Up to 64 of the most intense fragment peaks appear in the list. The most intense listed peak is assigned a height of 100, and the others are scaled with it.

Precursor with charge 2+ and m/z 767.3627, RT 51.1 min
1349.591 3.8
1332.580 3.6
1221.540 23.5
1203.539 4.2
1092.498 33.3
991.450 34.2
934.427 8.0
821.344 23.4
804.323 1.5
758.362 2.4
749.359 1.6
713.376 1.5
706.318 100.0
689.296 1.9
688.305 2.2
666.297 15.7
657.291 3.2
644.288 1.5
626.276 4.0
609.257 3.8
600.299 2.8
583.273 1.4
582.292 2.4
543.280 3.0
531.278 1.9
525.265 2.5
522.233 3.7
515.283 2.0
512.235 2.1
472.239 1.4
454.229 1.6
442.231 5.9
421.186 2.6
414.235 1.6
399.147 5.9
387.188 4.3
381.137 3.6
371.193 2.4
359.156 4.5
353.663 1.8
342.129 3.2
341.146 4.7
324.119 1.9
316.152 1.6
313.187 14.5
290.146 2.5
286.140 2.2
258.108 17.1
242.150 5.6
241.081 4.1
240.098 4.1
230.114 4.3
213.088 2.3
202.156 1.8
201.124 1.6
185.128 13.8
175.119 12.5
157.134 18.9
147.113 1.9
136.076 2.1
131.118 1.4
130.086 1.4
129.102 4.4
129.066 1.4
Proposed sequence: ALQETGLDPSTMDR
Certainty: confident
Modifications: none; Calculated monoisotopic mass: 1532.7141 Da; Precursor mass error: -2.1 ppm; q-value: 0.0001; Order not fixed by the main ion series: A1-L2, P9-S10
Annotated peaks: 706.318 = y6 | 991.450 = y9 | 1092.498 = y10 | 1221.540 = y11 | 821.344 = y7 | 157.134 = a2 | 258.108 = internal-QE | 666.297 = y12-H2O++ | 313.187 = b3 | 185.128 = b2 | 175.119 = y1 | 934.427 = y8 | 442.231 = b4 | 242.150 = internal-LQ | 341.146 = internal-QET-H2O | 359.156 = internal-QET | 387.188 = internal-TGLD | 230.114 = internal-QE-CO | 1203.539 = y11-H2O | 240.098 = internal-QE-H2O | 1349.591 = y12 | 522.233 = y4 | 1332.580 = y12-NH3 | 543.280 = b5 | 600.299 = b6 | 421.186 = y3 | 525.265 = b5-H2O | 290.146 = y2 | 758.362 = precursor-H2O++ | 582.292 = b6-H2O | 371.193 = internal-LQE | 213.088 = internal-DP | 688.305 = y6-H2O | 286.140 = internal-GLD | 515.283 = a5 | 689.296 = y6-NH3 | 414.235 = a4 | 804.323 = y7-NH3 | 713.376 = b7 | 583.273 = b6-NH3 | 472.239 = internal-LQET

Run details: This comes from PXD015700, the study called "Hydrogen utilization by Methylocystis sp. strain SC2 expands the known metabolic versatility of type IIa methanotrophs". The sample material stems from Methylocystis hydrogenophila. Sample details: strain: SC2; material: cells. Digestion protease: trypsin. Spectrometer: Q Exactive.